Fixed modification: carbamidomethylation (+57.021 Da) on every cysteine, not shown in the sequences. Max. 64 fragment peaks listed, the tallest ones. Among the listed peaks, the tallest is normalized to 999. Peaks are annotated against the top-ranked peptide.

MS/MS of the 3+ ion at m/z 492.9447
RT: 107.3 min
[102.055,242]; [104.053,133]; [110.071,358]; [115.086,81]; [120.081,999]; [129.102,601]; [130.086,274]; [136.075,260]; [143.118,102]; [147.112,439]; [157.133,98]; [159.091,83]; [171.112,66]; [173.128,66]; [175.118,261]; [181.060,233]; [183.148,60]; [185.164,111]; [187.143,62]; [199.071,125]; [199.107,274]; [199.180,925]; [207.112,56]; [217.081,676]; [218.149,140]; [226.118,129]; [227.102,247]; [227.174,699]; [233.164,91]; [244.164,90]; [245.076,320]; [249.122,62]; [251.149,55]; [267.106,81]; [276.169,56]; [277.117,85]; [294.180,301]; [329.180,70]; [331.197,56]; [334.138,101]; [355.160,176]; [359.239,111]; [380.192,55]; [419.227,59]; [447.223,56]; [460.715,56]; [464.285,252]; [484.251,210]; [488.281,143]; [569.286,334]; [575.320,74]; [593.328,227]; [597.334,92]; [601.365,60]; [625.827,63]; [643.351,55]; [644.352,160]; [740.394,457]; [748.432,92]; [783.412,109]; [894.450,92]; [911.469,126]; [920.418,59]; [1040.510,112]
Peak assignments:
147.112	y1
218.149	y2
484.251	y4
597.334	y5
783.412	y6
911.469	y7
1040.510	y8
569.286	y9++
625.827	y10++
227.174	b2
129.102	y1-H2O
130.086	y1-NH3
329.180	y3-H2O
894.450	y7-NH3
199.180	a2
355.160	int(PEQ)
380.192	int(IHE)
102.055	immonium E
110.071	immonium H
159.091	immonium W
Peptide: LLIPEQWIHEAK (99%)
Modified residues: none; Elemental formula: C70H109N17O18; Error: -0.9 ppm; Explained intensity: 42%; Backbone bonds with an ion: 9 of 11; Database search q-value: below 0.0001; Species: Sparus aurata; Observed mass: 1475.812 Da

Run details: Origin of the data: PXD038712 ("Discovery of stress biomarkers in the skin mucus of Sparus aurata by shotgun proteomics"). Sample organism: Sparus aurata. Recorded for this sample: material: skin mucus; treatment: hypoxia. The protease here was trypsin. MS/MS acquired on Q Exactive.